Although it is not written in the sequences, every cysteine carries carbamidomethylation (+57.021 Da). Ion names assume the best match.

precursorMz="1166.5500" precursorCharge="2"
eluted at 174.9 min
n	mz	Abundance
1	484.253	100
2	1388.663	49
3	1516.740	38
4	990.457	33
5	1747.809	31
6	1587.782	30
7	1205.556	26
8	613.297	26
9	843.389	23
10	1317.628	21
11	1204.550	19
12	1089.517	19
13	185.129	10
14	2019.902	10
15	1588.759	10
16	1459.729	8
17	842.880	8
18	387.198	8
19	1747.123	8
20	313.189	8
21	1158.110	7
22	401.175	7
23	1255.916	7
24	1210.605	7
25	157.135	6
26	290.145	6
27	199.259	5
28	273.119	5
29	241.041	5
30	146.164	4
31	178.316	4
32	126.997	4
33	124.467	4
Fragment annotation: {"290.145": "y2", "387.198": "y3", "484.253": "y4", "613.297": "y5", "843.389": "y7", "990.457": "y8", "1089.517": "y9", "1204.550": "y10", "1317.628": "y11", "1388.663": "y12", "1459.729": "y13", "1516.740": "y14", "1587.782": "y15", "1747.809": "y16", "2019.902": "y19", "185.129": "b2", "313.189": "b3", "273.119": "y2-NH3", "157.135": "a2", "1205.556": "y10 M+1"}
What it could be:
  ALQSGQCAGAALDVFTEEPPRD, confident, 99%
Calculated mass: 2331.0801 Da
Intensity explained: 86%
Bond coverage: 16 of 21
From protein: D-3-phosphoglycerate dehydrogenase (PHGDH, O43175)
Location: 248-269
Measured neutral mass: 2331.085 Da
Residues the ladder does not order: A1-L2, S4-Q6, T16-E17, R21-D22

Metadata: The origin of the sample is Homo sapiens. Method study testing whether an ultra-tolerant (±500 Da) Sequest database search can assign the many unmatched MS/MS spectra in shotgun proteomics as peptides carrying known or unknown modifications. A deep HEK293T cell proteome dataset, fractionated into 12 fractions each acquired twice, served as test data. Sample details: strain: HEK293T; material: cells; method: Q Exactive, data-dependent MS/MS. How were the ions fragmented? By HCD.